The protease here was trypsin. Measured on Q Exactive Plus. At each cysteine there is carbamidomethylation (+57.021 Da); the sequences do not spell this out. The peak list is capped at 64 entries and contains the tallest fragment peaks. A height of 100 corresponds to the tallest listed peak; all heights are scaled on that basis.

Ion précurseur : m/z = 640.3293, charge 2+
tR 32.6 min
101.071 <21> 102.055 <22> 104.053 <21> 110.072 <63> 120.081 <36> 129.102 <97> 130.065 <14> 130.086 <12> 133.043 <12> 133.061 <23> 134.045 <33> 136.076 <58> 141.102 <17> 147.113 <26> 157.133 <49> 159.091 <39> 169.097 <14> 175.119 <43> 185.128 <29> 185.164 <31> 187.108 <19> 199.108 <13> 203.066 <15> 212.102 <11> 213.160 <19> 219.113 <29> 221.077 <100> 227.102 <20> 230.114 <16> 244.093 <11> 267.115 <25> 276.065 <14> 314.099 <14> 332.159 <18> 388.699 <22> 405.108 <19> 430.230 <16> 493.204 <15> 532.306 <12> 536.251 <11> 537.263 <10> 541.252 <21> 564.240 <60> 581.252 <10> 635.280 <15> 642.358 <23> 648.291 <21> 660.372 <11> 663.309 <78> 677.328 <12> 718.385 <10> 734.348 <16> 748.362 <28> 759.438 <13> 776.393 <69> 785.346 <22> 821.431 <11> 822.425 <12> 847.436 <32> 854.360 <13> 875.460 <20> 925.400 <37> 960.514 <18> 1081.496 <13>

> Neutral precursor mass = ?
1278.644 Da [(m/z − 1.00728) × 2].

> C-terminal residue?
Residue: aspartate (D).

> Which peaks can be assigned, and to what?
134.045: y1; 221.077: y2; 185.128: b2; 677.328: b6; 748.362: b7; 847.436: b8; 960.514: b9; 203.066: y2-H2O; 157.133: a2; 493.204: int(PEEH); 564.240: int(PEEHA); 663.309: int(PEEHAV); 102.055: immonium E; 110.072: immonium H

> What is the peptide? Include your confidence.
IAPEEHAVLVSD, secure, 99%